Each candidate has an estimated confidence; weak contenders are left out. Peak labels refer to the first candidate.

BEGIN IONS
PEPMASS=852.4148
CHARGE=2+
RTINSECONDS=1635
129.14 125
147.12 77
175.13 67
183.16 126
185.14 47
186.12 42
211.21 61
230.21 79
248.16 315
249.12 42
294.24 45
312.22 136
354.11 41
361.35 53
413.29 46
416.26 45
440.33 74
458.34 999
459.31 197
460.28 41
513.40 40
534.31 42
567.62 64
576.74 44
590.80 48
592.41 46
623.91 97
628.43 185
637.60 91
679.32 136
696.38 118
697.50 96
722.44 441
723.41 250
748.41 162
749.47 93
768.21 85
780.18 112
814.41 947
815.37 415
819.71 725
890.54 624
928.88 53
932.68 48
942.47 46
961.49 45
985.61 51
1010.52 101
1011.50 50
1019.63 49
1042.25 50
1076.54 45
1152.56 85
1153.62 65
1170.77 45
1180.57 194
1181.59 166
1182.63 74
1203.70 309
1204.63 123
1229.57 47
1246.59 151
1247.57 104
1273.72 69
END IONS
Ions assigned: y1 147.12, y2 248.16, y3 361.35, y4 458.34, y6 628.43, y8 890.54, y9^2 513.40, b4 413.29, b6 679.32, b7 814.41, b8 961.49, b9 1076.54, b11 1246.59, b11^2 623.91, y1-H2O 129.14, y2-H2O 230.21, y4-H2O 440.33, y11-H2O 1273.72, b11-NH3 1229.57, y4 M+1 459.31, b7 M+1 815.37, b11 M+1 1247.57
Matches:
#1 AANREHC[Dioxidation]FDGIPITK (confidence 0.90)
Bonds covered: 9 of 14
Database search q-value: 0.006
Neutral mass: 1702.815 Da
Residues the ladder does not order: A1-R4, E5-H6, G10-I11

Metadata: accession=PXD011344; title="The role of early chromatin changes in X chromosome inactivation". This sample is of Mus musculus origin. Digested with trypsin. Mass spectrometer Orbitrap Fusion, fragmentation HCD. Fragment tolerance: 0.5 m/z.